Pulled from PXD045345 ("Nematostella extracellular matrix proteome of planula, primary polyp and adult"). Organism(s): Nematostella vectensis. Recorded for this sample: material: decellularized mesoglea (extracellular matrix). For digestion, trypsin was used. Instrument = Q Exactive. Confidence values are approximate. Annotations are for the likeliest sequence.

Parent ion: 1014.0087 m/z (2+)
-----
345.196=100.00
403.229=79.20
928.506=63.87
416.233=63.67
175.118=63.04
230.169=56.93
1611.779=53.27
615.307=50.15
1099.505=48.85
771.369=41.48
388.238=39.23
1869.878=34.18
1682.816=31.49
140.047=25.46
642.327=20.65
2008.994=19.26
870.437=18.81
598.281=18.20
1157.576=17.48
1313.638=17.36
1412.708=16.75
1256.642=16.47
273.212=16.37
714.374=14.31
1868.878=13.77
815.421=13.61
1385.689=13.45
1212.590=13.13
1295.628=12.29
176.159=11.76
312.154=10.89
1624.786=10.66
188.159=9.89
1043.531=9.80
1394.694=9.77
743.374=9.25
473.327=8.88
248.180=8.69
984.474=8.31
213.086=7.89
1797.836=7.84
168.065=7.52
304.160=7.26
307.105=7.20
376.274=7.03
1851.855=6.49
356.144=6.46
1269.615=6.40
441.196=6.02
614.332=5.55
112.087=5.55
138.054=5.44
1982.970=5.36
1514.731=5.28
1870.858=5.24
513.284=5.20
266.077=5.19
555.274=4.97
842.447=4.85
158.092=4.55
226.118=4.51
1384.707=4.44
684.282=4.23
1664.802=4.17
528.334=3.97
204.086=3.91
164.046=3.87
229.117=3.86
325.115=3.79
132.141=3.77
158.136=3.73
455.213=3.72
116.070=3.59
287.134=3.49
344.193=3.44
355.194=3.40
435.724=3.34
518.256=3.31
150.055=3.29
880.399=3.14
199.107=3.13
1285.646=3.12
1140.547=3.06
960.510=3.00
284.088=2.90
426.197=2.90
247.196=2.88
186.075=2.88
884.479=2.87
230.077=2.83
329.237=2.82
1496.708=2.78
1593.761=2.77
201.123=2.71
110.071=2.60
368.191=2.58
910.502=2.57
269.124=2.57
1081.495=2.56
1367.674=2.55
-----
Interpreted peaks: 112.087 immonium R-17 | 158.092 y1-17 | 175.118 y1 | 201.123 int(TV) | 213.086 int(PD) | 229.117 int(EV) | 230.077 int(ND) | 230.169 cleaved tag | 287.134 y2-17 | 304.160 y2 | 312.154 int(VPD) | 345.196 b1 | 356.144 int(PEE) | 388.238 a2 | 403.229 y3 | 416.233 b2 | 441.196 int(PDVE) | 455.213 int(PEEV) | 513.284 b3 | 518.256 y4 | 598.281 y5-17 | 614.332 a4 | 615.307 y5 | 642.327 b4 | 684.282 int(PEEVND) | 714.374 y6 | 743.374 a5 | 771.369 b5 | 815.421 y7 | 842.447 a6 | 870.437 b6 | 910.502 y8-18 | 928.506 y8 | 984.474 b7 | 1043.531 y9 | 1081.495 b8-18 | 1099.505 b8 | 1140.547 y10-17 | 1157.576 y10 | 1212.590 b9 | 1256.642 y11 | 1285.646 a10 | 1295.628 b10-18 | 1313.638 b10 | 1367.674 y12-18 | 1384.707 a11 | 1385.689 y12 | 1394.694 b11-18 | 1412.708 b11 | 1496.708 y13-18 | 1514.731 y13 | 1593.761 y14-18 | 1611.779 y14 | 1624.786 b13 | 1664.802 y15-18 | 1682.816 y15
Best candidate: [+229.1629]-DAPEEVNDLTVPDVER
Match probability: 0.99
PTMs: a TMT 6/10/11-plex tag on the N-terminus; Elemental formula: C83[13C]4H140N21[15N]O33; Error: -1.4 ppm; Matched intensity: 78%; Bond coverage: 15 of 15; Measured neutral mass: 2026.003 Da